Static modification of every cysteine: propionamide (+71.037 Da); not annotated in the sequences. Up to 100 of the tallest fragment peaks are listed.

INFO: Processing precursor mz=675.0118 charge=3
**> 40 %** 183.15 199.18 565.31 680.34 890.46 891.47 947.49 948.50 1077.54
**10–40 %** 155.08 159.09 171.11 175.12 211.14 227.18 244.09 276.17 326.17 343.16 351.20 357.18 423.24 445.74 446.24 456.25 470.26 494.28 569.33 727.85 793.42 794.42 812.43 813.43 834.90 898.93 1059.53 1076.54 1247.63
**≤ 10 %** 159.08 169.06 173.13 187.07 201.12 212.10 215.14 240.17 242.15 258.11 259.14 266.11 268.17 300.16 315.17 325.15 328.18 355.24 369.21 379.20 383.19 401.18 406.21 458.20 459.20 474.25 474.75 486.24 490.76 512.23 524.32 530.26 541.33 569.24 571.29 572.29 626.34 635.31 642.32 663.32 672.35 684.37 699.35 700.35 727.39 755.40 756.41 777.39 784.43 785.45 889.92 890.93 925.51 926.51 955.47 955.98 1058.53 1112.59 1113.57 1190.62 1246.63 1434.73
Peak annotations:
- y(1), 175.12
- y(2), 276.17
- y(3), 423.24
- y(4), 494.28
- y(5), 565.31
- y(6), 680.34
- y(7), 793.42
- y(8), 890.46
- y(8)++, 445.74
- y(9), 947.49
- y(9)++, 474.25
- y(13)++, 727.85
- y(14)++, 777.39
- y(15)++, 834.90
- y(16)++, 898.93
- y(17)++, 955.47
- b(2), 227.18
- b(3), 355.24
- b(4), 470.26
- b(5), 569.33
- b(6), 755.40
- b(7), 812.43
- b(8), 925.51
- b(9), 1076.54
- y(2)-NH3, 259.14
- y(3)-NH3, 406.21
- y(16)-H2O++, 889.92
- b(7)-H2O, 794.42
- b(9)-H2O, 1058.53
- a(2), 199.18
- a(5), 541.33
- a(7), 784.43
- internal-GP, 155.08
- internal-DA-CO, 159.08
- internal-GI, 171.11
- internal-PI-CO, 183.15
- internal-DA, 187.07
- internal-PI, 211.14
- internal-IQ, 242.15
- internal-QD, 244.09
- internal-DAA, 258.11
- internal-GPI, 268.17
- internal-IDA, 300.16
- internal-QDV, 343.16
- internal-GPID, 383.19
- internal-DVW, 401.18
- internal-IQDV, 456.25
- internal-DVWG, 458.20
- imm(W), 159.09
Shortlist:
- LIQDVWGIEGPIDAAFTR and a sodium ion in place of a proton (+21.982 Da), position not fixed by the fragments (high)
Protein match: Vitronectin (Vtn, P29788)

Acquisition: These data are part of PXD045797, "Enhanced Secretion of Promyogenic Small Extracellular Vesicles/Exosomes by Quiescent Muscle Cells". This one is from Mus musculus. Conditions of this sample: strain: C2C12A2 myoblast subclone; material: small extracellular vesicles (exosomes) from culture supernatant; extract: ultracentrifugation exosome pellet, SDS-PAGE in-gel trypsin digest. The protease used was trypsin. Tandem mass spectra were obtained on Orbitrap Exploris 240 by means of HCD fragmentation.